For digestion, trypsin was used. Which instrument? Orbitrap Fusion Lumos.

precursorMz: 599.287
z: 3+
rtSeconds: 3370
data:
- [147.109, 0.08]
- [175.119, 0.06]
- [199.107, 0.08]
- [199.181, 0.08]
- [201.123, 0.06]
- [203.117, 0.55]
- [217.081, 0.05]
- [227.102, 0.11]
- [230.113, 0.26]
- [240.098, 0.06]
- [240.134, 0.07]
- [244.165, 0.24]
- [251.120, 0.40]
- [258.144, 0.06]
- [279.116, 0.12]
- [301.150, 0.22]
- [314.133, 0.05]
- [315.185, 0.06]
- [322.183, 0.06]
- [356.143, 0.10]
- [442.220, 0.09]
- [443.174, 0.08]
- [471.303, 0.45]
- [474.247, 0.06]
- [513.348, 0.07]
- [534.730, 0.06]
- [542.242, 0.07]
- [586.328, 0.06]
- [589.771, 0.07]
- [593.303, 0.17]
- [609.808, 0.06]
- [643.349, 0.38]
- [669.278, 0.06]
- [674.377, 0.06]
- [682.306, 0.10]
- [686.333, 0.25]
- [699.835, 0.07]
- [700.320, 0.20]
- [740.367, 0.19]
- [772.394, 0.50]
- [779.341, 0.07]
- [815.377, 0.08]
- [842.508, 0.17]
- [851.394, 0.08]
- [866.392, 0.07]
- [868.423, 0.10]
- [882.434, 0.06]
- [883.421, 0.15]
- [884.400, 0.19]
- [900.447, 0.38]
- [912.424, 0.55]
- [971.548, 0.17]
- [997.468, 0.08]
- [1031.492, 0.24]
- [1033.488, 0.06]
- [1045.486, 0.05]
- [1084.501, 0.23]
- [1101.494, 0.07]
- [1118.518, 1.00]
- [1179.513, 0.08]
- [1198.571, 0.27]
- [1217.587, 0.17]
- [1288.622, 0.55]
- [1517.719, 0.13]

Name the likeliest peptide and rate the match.
1) FMTQAVSMQEGDARPK | high

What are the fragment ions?
1118.52	y10+
1288.62	y12+
772.39	y7+
471.30	y4+
251.12	a2+
900.45	y8+
643.35	y6+
230.11	TQ internal
1031.49	y9+
244.17	y2+
301.15	TQA internal
1217.59	y11+
883.42	y8-NH3+
1517.72	y14+
279.12	b2+
442.22	y8-NH3++
240.13	AVS-H2O internal
1101.49	y10-NH3+
699.84	y13-H2O++
586.33	y5+
258.14	AVS internal
882.43	y8-H2O+
322.18	y6++

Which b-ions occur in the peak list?
b2.